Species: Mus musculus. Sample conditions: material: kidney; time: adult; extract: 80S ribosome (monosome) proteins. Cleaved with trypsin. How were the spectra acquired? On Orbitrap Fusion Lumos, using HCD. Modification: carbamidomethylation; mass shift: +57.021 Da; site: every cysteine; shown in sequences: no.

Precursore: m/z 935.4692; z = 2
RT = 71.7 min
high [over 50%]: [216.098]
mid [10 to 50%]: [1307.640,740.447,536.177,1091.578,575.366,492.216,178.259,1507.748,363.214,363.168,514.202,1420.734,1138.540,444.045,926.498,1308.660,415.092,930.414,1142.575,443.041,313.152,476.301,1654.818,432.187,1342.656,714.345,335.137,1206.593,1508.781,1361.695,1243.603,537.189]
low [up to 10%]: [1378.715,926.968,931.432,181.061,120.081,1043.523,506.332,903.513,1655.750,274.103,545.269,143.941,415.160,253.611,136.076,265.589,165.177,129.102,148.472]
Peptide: SQFSLTN[+0.9840]GMYPHKLVF
ID confidence: 90%
Mods: deamidation on N7
Formula: C87H128N20O24S
Monoisotopic mass: 1868.9131 Da
Precursor error: +5.7 ppm
Share of listed intensity explained: 51%
Taxon: Mus musculus
Precursor neutral mass: 1868.924 Da
Order not shown by the fragments: S1-Q2, G8-M9, P11-H12, K13-F16
Peaks accounted for:
120.081 → F immonium
136.076 → Y immonium
216.098 → b2
274.103 → internal TN[+0.9840]G
363.168 → b3
363.214 → internal PHK
432.187 → b4-H2O
476.301 → internal PHKL
506.332 → y4
545.269 → b5-H2O
575.366 → internal PHKLV
740.447 → y6
903.513 → y7
926.968 → prec-NH3++
1091.578 → y9
1206.593 → y10
1307.640 → y11
1420.734 → y12
1507.748 → y13
1654.818 → y14